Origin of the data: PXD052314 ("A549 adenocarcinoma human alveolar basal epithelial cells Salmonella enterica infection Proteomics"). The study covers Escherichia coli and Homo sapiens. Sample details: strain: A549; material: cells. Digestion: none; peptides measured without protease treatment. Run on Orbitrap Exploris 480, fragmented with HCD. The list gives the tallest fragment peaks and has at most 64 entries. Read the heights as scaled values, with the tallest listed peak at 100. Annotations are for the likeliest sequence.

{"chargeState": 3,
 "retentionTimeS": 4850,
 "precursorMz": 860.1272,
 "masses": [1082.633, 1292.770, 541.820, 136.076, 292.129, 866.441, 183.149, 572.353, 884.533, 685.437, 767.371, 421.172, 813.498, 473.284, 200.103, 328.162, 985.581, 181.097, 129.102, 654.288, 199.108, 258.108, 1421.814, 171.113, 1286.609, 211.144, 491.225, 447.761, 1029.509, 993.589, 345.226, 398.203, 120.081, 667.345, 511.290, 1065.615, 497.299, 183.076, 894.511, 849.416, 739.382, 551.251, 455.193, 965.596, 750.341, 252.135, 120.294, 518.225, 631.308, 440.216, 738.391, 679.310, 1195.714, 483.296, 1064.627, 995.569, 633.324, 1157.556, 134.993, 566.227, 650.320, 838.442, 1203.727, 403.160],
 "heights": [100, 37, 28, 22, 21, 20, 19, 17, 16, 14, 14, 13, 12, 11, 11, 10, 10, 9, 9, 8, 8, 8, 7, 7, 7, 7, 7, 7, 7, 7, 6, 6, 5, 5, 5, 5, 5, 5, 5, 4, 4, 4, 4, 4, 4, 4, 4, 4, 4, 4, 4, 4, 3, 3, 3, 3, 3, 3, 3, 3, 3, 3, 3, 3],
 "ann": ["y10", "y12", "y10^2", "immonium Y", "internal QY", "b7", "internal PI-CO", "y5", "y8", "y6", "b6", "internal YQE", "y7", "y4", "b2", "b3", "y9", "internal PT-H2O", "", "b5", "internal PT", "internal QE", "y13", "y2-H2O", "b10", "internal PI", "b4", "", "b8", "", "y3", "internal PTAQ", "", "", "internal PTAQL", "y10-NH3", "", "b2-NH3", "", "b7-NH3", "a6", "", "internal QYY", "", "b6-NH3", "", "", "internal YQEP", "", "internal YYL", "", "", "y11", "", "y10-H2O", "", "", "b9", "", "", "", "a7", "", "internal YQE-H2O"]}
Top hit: AQQYYLVYQEPIPTAQLVQRVA
Match confidence: confident, 99%
Elemental formula: C119H184N30O34; Calculated monoisotopic mass: 2577.3591 Da; Intensity explained: 85%; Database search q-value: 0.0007; Protein match: Proteasome subunit alpha type-2 (PSMA2, P25787); Position in protein: 94-115; Protein's organism: Homo sapiens; Neutral mass: 2577.360 Da; Residues the ladder does not order: A1-Q2, R20-A22